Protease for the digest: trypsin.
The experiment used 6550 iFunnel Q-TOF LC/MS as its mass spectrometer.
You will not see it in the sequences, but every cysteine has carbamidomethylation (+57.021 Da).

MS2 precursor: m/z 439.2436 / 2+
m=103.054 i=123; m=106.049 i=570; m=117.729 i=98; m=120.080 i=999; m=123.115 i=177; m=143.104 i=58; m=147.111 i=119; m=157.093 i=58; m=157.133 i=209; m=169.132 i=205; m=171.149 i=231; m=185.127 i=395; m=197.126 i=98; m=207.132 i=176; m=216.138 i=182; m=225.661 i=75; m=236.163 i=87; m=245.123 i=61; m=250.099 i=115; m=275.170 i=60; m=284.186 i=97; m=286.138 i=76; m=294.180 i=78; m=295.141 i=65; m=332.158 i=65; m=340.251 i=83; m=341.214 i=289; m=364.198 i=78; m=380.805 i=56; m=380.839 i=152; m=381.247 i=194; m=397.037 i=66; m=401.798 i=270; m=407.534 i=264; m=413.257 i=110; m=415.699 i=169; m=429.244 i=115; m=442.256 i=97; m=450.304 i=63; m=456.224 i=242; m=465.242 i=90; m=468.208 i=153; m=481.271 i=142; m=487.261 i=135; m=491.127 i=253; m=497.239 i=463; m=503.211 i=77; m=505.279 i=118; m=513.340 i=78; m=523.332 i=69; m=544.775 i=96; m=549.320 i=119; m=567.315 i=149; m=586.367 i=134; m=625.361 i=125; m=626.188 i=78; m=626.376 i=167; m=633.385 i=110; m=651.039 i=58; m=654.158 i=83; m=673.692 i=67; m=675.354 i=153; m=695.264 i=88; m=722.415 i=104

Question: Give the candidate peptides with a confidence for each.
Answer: {"LAPVPFFS": 0.90}

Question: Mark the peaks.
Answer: y1 = 106.049; y4 = 497.239; b2 = 185.127; b4 = 381.247; b6 = 625.361; y6-H2O = 675.354; a2 = 157.133; internal PVP = 294.180; imm F = 120.080

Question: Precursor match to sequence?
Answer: The mass error is -2.2 ppm, as the calculated m/z is 439.2445.

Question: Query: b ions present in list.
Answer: b2, b4 and b6.

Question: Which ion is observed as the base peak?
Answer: The ion imm F accounts for m/z 120.080: the immonium ion of phenylalanine.